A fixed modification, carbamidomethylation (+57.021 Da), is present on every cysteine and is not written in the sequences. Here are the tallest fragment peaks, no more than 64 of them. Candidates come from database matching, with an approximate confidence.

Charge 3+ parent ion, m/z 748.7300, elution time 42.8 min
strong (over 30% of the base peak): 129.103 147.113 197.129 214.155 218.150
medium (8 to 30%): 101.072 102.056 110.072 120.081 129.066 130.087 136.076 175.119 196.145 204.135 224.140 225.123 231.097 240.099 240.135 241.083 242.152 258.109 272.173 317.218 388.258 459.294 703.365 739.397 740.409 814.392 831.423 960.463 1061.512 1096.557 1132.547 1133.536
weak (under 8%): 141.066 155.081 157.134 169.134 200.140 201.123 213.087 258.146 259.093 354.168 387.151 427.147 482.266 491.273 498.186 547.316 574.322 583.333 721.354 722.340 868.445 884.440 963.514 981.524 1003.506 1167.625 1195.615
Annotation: 147.113: y1 +K, 218.150: y2 +A, 317.218: y3 +V, 388.258: y4 +A, 459.294: y5 +A, 574.322: y6 +D, 703.365: y7 +E, 831.423: y8 +Q, 960.463: y9 +E, 1061.512: y10 +T, 1132.547: y11 +A, 242.152: b2 +QL, 129.103: y1-H2O, 130.087: y1-NH3, 200.140: y2-H2O, 201.123: y2-NH3, 814.392: y8-NH3, 224.140: b2-H2O, 225.123: b2-NH3, 354.168: b3-NH3, 868.445: b7-NH3, 981.524: b8-NH3, 491.273: b8-NH3++, 547.316: b9-H2O++, 583.333: b10-NH3++, 884.440: b15-NH3++, 101.072: a1, 214.155: a2, 213.087: int. TE-H2O, 231.097: int. TE, 240.099: int. EQ-H2O, 240.135: int. EK-H2O, 241.083: int. EE-H2O, 258.109: int. EQ, 258.146: int. EK, 259.093: int. EE, 387.151: int. EQE, 102.056: imm E
Candidates, best first:
1. QLEEKEKLLATEQEDAAVAK selected as M+1 [0.90]
PTMs: none
Molecular formula: C96H163N25O36
Intensity explained: 68%
Protein: Ribosome-binding protein 1 (RRBP1, Q9P2E9)
Protein positions: 701-720
Order taken from the database: Q1-L2, E3-L9

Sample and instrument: The material is from Homo sapiens. Experimental condition: material: peripheral blood mononuclear cells; treatment: untreated control; extract: nuclear proteins; method: Q Exactive LC-MS/MS. The enzyme used for digestion was trypsin. Fragmented by HCD.